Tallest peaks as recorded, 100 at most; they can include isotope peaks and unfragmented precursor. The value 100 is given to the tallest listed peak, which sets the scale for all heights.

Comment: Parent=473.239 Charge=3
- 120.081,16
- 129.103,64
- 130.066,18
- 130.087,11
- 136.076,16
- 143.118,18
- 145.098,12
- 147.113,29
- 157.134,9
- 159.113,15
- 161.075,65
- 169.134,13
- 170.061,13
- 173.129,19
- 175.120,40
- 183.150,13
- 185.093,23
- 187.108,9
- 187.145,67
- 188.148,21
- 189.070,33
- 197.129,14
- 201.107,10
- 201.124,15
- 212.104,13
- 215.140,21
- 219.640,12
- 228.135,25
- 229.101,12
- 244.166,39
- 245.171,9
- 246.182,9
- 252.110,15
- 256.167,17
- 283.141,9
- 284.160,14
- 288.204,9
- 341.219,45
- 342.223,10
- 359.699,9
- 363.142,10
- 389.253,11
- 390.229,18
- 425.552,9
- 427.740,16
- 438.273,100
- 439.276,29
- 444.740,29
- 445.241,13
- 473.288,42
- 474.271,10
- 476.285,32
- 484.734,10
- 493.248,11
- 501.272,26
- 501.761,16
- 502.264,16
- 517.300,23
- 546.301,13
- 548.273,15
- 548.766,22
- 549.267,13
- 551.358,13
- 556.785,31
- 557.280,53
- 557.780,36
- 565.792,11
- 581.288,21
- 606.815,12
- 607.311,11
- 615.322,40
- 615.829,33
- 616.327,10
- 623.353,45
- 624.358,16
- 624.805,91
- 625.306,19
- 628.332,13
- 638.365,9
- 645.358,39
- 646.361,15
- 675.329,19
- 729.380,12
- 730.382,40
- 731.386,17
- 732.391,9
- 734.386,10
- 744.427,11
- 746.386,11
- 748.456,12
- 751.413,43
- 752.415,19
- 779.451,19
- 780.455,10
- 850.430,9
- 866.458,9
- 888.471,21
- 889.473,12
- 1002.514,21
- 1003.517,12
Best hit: GMVQNHQFSTLR
Est. probability: 0.99
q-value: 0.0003
Fragment annotation: 120.081 imm(F), 161.075 a2, 175.120 y1, 189.070 b2, 288.204 y2, 389.253 y3, 444.740 y7++, 445.241 y7++ iso1, 476.285 y4, 493.248 y8-NH3++, 501.761 y8++, 502.264 y8++ iso1, 556.785 y9-H2O++, 557.280 y9-NH3++, 557.780 y9-NH3++ iso1, 565.792 y9++, 606.815 y10-NH3++, 607.311 y10-NH3++ iso1, 615.322 y10++, 615.829 y10++ iso1, 616.327 y10++ iso2, 623.353 y5, 624.358 y5 iso1, 734.386 y6-NH3, 751.413 y6, 752.415 y6 iso1, 888.471 y7, 889.473 y7 iso1, 1002.514 y8, 1003.517 y8 iso1

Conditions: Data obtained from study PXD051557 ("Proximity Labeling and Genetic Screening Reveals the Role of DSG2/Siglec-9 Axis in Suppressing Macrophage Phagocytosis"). Source species: Homo sapiens. Sample details: strain: A375 melanoma cell line; material: cells; extract: streptavidin enrichment of biotinylated proteins. Protein cleavage by trypsin. The instrument was Q Exactive, and the fragmentation method was HCD.